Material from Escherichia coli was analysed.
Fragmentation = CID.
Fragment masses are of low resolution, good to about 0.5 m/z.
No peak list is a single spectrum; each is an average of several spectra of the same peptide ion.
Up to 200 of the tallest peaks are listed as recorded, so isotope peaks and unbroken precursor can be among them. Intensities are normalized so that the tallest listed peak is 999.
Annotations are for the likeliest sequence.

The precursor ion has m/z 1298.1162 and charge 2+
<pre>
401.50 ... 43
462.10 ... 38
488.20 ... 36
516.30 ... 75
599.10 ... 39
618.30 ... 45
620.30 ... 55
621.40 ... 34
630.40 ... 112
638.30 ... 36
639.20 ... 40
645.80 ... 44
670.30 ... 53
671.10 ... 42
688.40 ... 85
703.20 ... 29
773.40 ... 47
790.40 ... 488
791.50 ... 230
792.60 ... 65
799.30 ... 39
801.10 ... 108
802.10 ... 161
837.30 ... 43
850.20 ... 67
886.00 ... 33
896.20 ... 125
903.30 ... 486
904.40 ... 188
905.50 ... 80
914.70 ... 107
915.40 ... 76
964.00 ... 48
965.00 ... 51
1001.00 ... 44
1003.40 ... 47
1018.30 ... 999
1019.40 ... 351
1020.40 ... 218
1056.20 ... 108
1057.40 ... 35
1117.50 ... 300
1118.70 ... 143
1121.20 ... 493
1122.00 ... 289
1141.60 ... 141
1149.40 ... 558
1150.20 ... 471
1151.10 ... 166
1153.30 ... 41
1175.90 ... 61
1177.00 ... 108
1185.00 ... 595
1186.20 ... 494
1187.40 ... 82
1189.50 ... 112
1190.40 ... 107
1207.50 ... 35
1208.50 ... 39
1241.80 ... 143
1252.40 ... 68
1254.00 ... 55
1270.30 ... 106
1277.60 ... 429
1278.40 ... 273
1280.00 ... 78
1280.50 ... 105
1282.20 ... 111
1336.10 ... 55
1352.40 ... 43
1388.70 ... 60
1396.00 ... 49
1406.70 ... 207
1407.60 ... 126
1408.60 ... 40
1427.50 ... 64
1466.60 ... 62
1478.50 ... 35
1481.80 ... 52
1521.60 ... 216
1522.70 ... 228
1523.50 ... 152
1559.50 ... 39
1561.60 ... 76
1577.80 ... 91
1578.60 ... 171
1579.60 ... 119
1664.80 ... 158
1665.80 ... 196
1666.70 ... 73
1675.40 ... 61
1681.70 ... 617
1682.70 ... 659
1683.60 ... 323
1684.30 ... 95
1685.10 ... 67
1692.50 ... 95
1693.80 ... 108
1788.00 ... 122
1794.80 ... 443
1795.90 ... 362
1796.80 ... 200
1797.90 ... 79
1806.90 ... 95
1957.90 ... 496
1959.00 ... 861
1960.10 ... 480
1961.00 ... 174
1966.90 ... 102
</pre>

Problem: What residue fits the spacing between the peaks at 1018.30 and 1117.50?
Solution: Observed difference: 99.20. Matching residue: valine (V). Residue mass: 99.07.

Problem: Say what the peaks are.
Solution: y4 (516.30) | y5 (630.40) | y6 (790.40) | y7 (903.30) | y8 (1018.30) | y9 (1117.50) | y10 (1277.60) | y11 (1406.70) | y12 (1521.60) | y13 (1681.70) | y14 (1794.80) | y15 (1957.90) | y18^2 (1121.20) | y19^2 (1149.40) | y20^2 (1185.00) | y21^2 (1241.80) | b7 (638.30) | b9 (914.70) | b11 (1189.50) | b13 (1478.50) | b14 (1577.80) | y11-18 (1388.70) | b7-18 (620.30) | a15 or y13-17 (1664.80) | y6 M+1 (791.50) | y7 M+1 (904.40) | y8 M+1 (1019.40) | y9 M+1 (1118.70) | y10 M+1 (1278.40) | y11 M+1 (1407.60) | y12 M+1 (1522.70) | y13 M+1 (1682.70) | y14 M+1 (1795.90)

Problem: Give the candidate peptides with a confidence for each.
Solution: LIAGPSVYIC(cam)DEC(cam)VDLC(cam)NDIIR 99%

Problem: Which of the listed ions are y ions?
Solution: y4, y5, y6, y7, y8, y9, y10, y11, y12, y13, y14, y15, y18, y19, y20 and y21.

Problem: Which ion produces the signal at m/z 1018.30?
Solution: That peak, m/z 1018.30, is y8: the last 8 residues (DLCNDIIR), charge 1+.

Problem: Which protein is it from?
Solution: ATP-dependent Clp protease ATP-binding subunit ClpX (clpX, P0A6H1), residues 28 to 49.

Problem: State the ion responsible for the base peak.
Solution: m/z 1018.30 corresponds to y8, i.e. the last 8 residues (DLCNDIIR), charge 1+.